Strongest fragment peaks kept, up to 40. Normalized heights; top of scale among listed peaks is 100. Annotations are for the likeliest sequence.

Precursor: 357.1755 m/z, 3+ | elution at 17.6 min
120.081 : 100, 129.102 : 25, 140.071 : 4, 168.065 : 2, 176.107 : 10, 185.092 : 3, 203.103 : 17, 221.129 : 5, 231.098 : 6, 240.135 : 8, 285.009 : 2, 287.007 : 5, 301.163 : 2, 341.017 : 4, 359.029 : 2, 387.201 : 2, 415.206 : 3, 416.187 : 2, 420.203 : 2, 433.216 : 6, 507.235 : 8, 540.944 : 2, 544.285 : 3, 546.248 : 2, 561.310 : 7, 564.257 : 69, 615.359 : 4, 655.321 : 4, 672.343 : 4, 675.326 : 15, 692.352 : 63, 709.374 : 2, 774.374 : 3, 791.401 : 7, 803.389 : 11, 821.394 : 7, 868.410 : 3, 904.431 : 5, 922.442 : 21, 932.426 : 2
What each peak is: {"imm. F": 120.081, "int(TE-CO)": 203.103, "a2": 221.129, "int(TE)": 231.098, "int(GSR)": 301.163, "int(GSRN)": 415.206, "y3": 420.203, "y4": 507.235, "y5": 564.257, "y6-NH3": 675.326, "y6": 692.352, "y7-H2O": 803.389, "y7": 821.394, "y8-H2O": 904.431, "y8": 922.442}
Putative IDs:
- FTEKGSRNM, probability 99%
Monoisotopic mass: 1068.5022 Da; Share of listed intensity explained: 74%; Bonds covered: 6 of 8; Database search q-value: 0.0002; From protein: Leucine-rich repeat flightless-interacting protein 1 (LRRFIP1, Q32MZ4); Protein positions: 92-100; Organism: Homo sapiens

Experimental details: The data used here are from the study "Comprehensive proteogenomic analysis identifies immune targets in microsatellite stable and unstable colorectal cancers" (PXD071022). Species sampled: Homo sapiens. Recorded for this sample: material: primary tumor tissue (colon); clinical group: gastrointestinal stromal tumor; extract: HLA class I peptides (W6/32 immunoprecipitation). The workflow contained no protease digestion step. MS/MS acquired on Orbitrap Ascend.